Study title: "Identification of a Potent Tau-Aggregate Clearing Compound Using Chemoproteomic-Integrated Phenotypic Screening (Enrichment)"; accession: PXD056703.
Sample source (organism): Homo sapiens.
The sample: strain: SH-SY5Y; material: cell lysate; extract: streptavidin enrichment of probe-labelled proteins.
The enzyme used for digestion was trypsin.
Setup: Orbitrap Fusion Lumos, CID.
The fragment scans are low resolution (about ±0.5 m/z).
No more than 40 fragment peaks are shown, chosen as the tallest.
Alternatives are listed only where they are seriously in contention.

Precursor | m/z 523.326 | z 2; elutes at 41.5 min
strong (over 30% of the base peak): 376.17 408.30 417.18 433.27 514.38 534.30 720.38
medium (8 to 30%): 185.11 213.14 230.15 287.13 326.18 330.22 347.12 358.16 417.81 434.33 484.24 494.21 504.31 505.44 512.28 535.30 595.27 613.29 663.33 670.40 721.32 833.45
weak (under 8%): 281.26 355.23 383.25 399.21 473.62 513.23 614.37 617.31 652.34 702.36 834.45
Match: VLLGETGK[TMT6plex] - 0.99
Modifications: a TMT 6/10/11-plex tag on K8
Monoisotopic mass: 1044.6382 Da
Backbone bonds with an ion: 7 of 7
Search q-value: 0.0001
Protein: Small ribosomal subunit protein uS17 (RPS11, P62280)
Protein positions: 23-30
Protein's organism: Homo sapiens
Peak assignments: 185.11 is a2; 213.14 is b2; 326.18 is b3; 355.23 is a4; 358.16 is y1-H2O; 376.17 is y1; 383.25 is b4; 408.30 is y6-H2O 2+; 417.18 is y6 2+; 433.27 is y2; 434.33 is y2 M+1; 473.62 is y7 2+; 484.24 is a5; 494.21 is b5-H2O; 512.28 is b5; 513.23 is b5 M+1; 514.38 is p-H2O 2+; 534.30 is y3; 535.30 is y3 M+1; 595.27 is b6-H2O; 613.29 is b6; 614.37 is b6 M+1; 652.34 is b7-H2O; 663.33 is y4; 670.40 is b7; 702.36 is y5-H2O; 720.38 is y5; 721.32 is y5 M+1; 833.45 is y6; 834.45 is y6 M+1